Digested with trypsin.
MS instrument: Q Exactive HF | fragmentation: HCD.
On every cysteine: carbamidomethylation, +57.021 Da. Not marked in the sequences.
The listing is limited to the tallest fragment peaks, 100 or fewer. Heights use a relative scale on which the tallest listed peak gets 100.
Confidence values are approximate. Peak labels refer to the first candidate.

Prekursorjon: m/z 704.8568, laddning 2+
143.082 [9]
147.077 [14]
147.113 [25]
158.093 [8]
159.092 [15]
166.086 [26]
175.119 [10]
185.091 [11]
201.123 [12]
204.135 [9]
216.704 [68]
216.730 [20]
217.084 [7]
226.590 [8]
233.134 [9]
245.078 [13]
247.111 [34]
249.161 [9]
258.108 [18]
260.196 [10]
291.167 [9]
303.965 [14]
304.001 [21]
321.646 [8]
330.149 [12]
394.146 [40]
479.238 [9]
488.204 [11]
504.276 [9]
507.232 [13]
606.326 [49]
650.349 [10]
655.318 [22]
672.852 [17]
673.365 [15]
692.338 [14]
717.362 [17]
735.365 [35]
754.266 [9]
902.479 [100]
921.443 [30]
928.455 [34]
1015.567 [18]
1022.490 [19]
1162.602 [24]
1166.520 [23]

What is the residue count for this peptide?
A total of 12 residues.

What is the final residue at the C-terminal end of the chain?
Lysine, i.e. K.

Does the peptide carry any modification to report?
Yes; oxidation on M2 and oxidation on M3.

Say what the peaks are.
y1 (147.113), b2 (247.111), b3-CH4SO (330.149), b3 (394.146), a4 (479.238), y4 (504.276), b4 (507.232), y11^2 (655.318), parent-CH4SO^2 (672.852), y6 (692.338), b6 (717.362), y8 (902.479), y9 (1015.567), y10 (1162.602)

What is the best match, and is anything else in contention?
1. VM(+15.99)M(+15.99)LPLSTIEDK | confident, 99%
Apparently also in the isolation window: AADETWEPFASGK/2 at m/z 704.82, with b2 (143.082), y2 (204.135), b3 (258.108), y3 (291.167), y6 (606.326), y7 (735.365), y8 (921.443), y9 (1022.490)